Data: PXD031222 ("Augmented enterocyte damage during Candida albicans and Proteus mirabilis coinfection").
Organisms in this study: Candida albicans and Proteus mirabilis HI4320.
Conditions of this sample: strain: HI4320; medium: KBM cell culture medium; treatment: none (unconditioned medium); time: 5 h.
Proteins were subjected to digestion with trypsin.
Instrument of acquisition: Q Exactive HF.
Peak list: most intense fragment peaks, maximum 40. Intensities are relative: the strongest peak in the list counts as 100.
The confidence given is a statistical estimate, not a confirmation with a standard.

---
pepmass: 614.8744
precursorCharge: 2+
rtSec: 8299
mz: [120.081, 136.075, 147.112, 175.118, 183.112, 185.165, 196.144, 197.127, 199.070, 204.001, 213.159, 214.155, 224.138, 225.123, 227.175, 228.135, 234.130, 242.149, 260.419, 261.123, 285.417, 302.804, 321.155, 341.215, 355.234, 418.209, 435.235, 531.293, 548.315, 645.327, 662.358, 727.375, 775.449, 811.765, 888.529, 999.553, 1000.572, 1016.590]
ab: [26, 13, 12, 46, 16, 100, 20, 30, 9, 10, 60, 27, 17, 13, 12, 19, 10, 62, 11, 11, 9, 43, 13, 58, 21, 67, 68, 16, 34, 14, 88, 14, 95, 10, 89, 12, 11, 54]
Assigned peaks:
175.12	y1
435.24	y3
548.32	y4
662.36	y5
775.45	y6
888.53	y7
1016.59	y8
213.16	b2
341.22	b3
321.16	y2-NH3
418.21	y3-NH3
531.29	y4-NH3
645.33	y5-NH3
999.55	y8-NH3
185.17	a2
214.16	internal-LQ-CO
227.18	internal-LL
228.14	internal-LN
242.15	internal-LQ
261.12	internal-PY
355.23	internal-LQL
136.08	Y immonium
Peptide: VLQLLNLPYR
Confidence in the match: 99%
Modifications: none | Chemical formula: C58H97N15O14 | Theoretical neutral mass: 1227.7339 Da | Matched intensity: 79% | Cleavages seen: 7 of 9 | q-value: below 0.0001 | Source protein: Serine--tRNA ligase (serS, B4EV93) | Location: 314-323 | Measured neutral mass: 1227.734 Da